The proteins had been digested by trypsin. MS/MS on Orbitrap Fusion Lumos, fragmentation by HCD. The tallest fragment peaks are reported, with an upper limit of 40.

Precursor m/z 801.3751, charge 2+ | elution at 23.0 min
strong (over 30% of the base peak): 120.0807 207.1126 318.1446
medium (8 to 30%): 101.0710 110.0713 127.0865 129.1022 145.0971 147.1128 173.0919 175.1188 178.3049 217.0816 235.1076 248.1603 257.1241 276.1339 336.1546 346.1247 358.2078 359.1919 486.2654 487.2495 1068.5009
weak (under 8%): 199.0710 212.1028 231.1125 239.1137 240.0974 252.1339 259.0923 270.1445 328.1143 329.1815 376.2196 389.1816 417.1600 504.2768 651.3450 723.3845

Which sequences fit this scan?
SFTAQSEEAFQQTK
Match confidence: 0.99
Close rivals: nothing close

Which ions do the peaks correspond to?
y1	147.1128
y2	248.1603
y3	376.2196
y4	504.2768
y5	651.3450
b2	235.1076
b3	336.1546
y1-H2O	129.1022
y3-H2O	358.2078
y3-NH3	359.1919
y4-H2O	486.2654
y4-NH3	487.2495
b3-H2O	318.1446
b4-H2O	389.1816
a2	207.1126
int(TA-CO)	145.0971
int(TA)	173.0919
int(SE-H2O)	199.0710
int(SE)	217.0816
int(QQ)	257.1241
int(EE)	259.0923
int(FQ)	276.1339
int(SEE-H2O)	328.1143
int(SEE)	346.1247
int(SEEA)	417.1600
imm Q	101.0710
imm F	120.0807

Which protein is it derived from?
Filamin-A (O3P69_013002, A0AAW0TTV3), residues 370 to 383.

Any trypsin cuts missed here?
Zero.

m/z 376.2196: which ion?
Ion y3 is the peak at m/z 376.2196: the last 3 residues (QTK), charge 1+.

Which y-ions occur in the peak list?
y1, y2, y3, y4 and y5.